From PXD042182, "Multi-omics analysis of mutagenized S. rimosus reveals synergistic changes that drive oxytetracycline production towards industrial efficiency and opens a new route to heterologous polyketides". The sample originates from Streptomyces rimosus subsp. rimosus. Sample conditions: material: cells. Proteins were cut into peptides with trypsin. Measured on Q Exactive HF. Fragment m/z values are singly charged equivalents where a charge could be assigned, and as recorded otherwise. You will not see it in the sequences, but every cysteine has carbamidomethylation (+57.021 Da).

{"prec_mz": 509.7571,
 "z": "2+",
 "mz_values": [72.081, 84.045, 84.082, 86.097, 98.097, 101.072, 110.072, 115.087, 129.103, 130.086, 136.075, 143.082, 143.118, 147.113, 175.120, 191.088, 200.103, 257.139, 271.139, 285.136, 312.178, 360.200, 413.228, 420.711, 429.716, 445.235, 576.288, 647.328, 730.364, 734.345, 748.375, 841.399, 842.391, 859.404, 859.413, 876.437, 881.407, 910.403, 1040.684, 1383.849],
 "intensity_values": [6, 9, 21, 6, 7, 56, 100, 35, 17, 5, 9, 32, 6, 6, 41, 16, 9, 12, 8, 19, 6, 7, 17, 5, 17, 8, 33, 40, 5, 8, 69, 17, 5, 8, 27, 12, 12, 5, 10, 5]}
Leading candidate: AAQTAYTHR
Probability correct: 99%
Mass error: +0.4 ppm
Share of listed intensity explained: 68%
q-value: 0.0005
Precursor neutral mass: 1017.500 Da
Peptide ends: one end was not made by the enzyme
Stretches of unproven order: none
What each peak is:
| m/z | ion |
|---|---|
| 84.045 | imm. Q-17 |
| 101.072 | imm. Q |
| 110.072 | imm. H |
| 115.087 | a2 |
| 136.075 | imm. Y |
| 143.082 | b2 |
| 175.120 | y1 |
| 200.103 | int(AQ) |
| 271.139 | b3 |
| 312.178 | y2 |
| 413.228 | y3 |
| 429.716 | y7-18(2+) |
| 576.288 | y4 |
| 647.328 | y5 |
| 730.364 | y6-18 |
| 748.375 | y6 |
| 859.404 | y7-17 |
| 876.437 | y7 |